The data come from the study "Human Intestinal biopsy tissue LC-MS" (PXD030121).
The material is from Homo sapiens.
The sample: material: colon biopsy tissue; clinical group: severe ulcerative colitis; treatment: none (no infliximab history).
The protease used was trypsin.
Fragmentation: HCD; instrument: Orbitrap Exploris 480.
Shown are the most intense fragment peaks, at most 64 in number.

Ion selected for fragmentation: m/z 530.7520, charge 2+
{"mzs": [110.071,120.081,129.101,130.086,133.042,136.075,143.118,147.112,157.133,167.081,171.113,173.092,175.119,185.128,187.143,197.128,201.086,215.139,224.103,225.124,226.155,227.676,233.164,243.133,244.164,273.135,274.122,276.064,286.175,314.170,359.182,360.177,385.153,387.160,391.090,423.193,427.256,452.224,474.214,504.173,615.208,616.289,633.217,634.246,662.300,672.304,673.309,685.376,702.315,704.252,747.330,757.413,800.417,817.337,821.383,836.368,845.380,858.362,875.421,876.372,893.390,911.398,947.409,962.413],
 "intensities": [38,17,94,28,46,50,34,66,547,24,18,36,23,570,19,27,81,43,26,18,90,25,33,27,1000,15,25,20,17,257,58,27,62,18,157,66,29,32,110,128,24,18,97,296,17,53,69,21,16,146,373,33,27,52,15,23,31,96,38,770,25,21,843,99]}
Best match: IAELC(cam)DDPK, 99%
Monoisotopic mass: 1059.4907 Da | Bonds covered: 8 of 8 | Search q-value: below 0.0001 | Taxon: Homo sapiens | Neutral mass: 1059.489 Da | Residues the ladder does not order: none
Ions assigned: 129.101 is y1-H2O, 130.086 is y1-NH3, 133.042 is Imm-C(cam), 147.112 is y1, 157.133 is a2, 173.092 is internal AE-CO, 185.128 is b2, 201.086 is internal AE, 215.139 is internal EL-CO, 225.124 is internal EL-H2O, 226.155 is y2-H2O, 243.133 is internal EL, 244.164 is y2, 274.122 is internal LC(cam), 276.064 is internal C(cam)D, 286.175 is a3, 314.170 is b3, 391.090 is internal C(cam)DD, 427.256 is b4, 474.214 is y4, 504.173 is internal LC(cam)DD, 634.246 is y5, 702.315 is b6, 747.330 is y6, 817.337 is b7, 858.362 is y7-H2O, 876.372 is y7, 947.409 is y8